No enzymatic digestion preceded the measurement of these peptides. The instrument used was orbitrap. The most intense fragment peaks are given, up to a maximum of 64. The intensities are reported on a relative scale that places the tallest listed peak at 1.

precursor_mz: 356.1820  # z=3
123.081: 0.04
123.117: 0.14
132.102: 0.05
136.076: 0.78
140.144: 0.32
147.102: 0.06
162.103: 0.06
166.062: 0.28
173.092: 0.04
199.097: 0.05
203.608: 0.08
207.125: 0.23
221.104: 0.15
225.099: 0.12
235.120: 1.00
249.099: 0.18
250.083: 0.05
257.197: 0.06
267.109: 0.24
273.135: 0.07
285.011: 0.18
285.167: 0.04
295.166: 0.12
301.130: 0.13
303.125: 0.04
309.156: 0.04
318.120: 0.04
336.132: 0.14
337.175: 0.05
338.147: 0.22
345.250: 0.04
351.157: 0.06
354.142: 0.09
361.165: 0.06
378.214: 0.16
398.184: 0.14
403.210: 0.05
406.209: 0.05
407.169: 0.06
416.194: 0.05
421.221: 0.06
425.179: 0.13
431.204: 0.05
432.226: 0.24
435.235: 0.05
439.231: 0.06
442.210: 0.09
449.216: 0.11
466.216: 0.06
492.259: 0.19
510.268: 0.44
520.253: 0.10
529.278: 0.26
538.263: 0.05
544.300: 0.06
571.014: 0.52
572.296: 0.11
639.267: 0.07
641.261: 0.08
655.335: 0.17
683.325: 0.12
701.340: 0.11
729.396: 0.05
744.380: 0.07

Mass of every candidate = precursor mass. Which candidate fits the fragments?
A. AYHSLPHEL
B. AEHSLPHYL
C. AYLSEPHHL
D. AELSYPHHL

B
The number of matched b and y ions is 1 for A, 8 for B, 1 for C and 1 for D.

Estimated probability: 99%
Peak assignments: 136.076 [imm Y], 510.268 [a5], 529.278 [y4], 432.226 [y3], 338.147 [b3], 336.132 [int EHS-H2O], 398.184 [int PHY], 425.179 [b4], 295.166 [y2], 520.253 [b5-H2O], 354.142 [int EHS], 407.169 [b4-H2O], 132.102 [y1], 538.263 [b5], 435.235 [int HSLP], 729.396 [y6], 173.092 [a2], 309.156 [b6-H2O++]